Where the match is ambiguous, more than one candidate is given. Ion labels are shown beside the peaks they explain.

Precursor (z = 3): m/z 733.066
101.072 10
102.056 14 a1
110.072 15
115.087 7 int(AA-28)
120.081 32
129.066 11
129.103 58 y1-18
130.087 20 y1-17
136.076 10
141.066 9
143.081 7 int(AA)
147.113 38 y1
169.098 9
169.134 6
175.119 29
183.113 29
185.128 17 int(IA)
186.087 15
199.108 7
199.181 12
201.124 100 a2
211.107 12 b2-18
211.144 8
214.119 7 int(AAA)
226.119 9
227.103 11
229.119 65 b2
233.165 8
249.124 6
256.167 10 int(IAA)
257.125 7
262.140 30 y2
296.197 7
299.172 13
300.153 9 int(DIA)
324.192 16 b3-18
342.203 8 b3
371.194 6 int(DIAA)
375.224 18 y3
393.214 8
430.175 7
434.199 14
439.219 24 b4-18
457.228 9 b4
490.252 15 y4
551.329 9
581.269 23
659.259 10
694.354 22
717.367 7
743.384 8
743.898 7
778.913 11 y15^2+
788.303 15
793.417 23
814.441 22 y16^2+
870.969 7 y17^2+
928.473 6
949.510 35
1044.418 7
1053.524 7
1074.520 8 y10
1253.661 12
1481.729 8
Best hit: EVLDIAAAAIRPGITTDDLDK
Probability: 0.99
Modifications: none
Chemical formula: C95H161N25O34
Intensity explained: 52%
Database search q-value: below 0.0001
From protein: Methionine aminopeptidase (NCU06923, Q7S3D0)
Species: Neurospora crassa
Neutral mass: 2196.176 Da

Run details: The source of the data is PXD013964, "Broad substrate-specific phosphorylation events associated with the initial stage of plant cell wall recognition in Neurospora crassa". The sample derives from Neurospora crassa. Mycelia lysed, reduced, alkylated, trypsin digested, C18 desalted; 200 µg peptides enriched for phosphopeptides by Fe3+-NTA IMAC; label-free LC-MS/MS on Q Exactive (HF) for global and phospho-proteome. Sample conditions: strain: FGSC 2489; genotype: wild type; medium: Vogel's salts, pre-grown on 2% sucrose; treatment: D-galacturonic acid + L-rhamnose; dose: 1 mM each; time: 2 minute. Protein cleavage by trypsin.